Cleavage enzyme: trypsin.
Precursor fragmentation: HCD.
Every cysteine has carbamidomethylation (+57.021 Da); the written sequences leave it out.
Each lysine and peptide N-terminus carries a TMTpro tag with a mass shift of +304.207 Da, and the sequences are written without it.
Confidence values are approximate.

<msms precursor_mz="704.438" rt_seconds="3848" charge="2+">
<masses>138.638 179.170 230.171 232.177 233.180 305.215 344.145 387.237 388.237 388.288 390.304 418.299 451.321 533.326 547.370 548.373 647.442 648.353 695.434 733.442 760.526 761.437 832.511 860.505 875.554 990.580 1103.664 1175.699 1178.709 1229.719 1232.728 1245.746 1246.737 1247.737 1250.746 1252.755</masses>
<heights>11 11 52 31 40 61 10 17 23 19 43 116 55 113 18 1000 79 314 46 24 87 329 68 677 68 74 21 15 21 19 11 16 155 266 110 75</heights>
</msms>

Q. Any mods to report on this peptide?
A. No, none to report.

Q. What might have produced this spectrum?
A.
* IDDLVPK (99%)

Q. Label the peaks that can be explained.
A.
305.215,whole tag
344.145,internal DDL
390.304,a_1
418.299,b_1
451.321,y_1
533.326,b_2
548.373,y_2
647.442,y_3
648.353,b_3
695.434,p-H2O++
733.442,a_4
760.526,y_4
761.437,b_4
832.511,a_5
860.505,b_5
875.554,y_5
990.580,y_6

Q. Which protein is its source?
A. Alpha-1,3/1,6-mannosyltransferase ALG2 (Alg2, Q9DBE8), residues 216 to 222.

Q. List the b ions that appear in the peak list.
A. b1, b2, b3, b4 and b5.

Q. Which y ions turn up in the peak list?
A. y1, y2, y3, y4, y5 and y6.

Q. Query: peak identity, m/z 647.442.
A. That peak, m/z 647.442, is y_3: the last 3 residues (VPK), charge 1+.